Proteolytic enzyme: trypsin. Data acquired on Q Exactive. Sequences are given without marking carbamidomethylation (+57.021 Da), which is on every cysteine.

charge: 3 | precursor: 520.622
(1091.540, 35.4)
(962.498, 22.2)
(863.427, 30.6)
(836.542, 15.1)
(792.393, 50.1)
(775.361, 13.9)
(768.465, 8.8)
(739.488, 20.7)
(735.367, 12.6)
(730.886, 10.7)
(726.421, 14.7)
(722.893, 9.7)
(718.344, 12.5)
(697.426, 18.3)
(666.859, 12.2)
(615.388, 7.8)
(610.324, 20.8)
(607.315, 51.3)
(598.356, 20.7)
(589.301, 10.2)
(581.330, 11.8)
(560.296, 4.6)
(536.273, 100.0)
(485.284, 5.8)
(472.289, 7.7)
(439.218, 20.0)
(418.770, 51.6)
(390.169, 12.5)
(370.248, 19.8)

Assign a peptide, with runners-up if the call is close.
NLIKEVAGQAPYEK (prob. 99%)

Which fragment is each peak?
439.218 [y_3], 536.273 [y_4], 607.315 [y_5], 735.367 [y_6], 792.393 [y_7], 863.427 [y_8], 962.498 [y_9], 1091.540 [y_10], 610.324 [y_11++], 666.859 [y_12++], 598.356 [b_5], 697.426 [b_6], 768.465 [b_7], 589.301 [y_5-H2O], 718.344 [y_6-NH3], 775.361 [y_7-NH3], 581.330 [b_5-NH3], 390.169 [internal PYE]

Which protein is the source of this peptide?
Large ribosomal subunit protein eL36y (RPL36B, Q9M352), residues 45 to 58; the same sequence is also encoded elsewhere (other genes: 2).

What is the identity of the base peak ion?
mz=536.273; ion=y_4; description=the last 4 residues (PYEK), charge 1+